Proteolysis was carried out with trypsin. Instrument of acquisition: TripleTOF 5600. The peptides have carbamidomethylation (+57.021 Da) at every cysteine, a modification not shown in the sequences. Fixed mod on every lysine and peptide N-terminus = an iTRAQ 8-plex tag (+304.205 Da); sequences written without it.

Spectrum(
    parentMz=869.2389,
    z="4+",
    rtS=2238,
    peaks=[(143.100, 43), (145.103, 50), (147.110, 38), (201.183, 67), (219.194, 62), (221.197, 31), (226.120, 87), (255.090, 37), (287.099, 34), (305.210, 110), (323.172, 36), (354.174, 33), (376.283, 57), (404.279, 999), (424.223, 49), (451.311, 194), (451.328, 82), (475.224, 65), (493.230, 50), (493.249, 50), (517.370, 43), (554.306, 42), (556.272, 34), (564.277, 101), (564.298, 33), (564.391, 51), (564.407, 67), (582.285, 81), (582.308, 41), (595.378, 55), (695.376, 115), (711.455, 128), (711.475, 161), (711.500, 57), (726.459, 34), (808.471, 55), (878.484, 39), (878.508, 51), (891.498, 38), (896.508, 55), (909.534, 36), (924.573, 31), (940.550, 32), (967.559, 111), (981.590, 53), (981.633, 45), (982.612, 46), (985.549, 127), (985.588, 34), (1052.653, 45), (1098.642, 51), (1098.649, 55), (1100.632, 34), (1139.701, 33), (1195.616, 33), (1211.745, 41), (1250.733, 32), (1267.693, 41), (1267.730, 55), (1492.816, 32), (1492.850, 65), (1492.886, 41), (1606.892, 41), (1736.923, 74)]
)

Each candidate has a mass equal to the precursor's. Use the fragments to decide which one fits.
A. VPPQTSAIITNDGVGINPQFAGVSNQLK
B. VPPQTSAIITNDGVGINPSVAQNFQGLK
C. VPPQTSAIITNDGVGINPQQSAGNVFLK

C, i.e. VPPQTSAIITNDGVGINPQQSAGNVFLK. Matches (b and y ions) = 10 for A, 9 for B and 14 for C.

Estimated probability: 0.99
What each peak is: 226.120 internal PQ | 287.099 internal NDG | 323.172 internal PPQ | 376.283 a1 | 404.279 b1 | 424.223 internal PPQT | 451.311 y1 | 564.407 y2 | 711.475 y3 | 726.459 b4 | 896.508 b6-H2O | 924.573 y5 | 967.559 b7-H2O | 981.590 y6 | 985.549 b7 | 1052.653 y7 | 1098.649 b8 | 1211.745 b9 | 1267.730 y9 | 1492.850 y11 | 1606.892 y12 | 1736.923 b15-H2O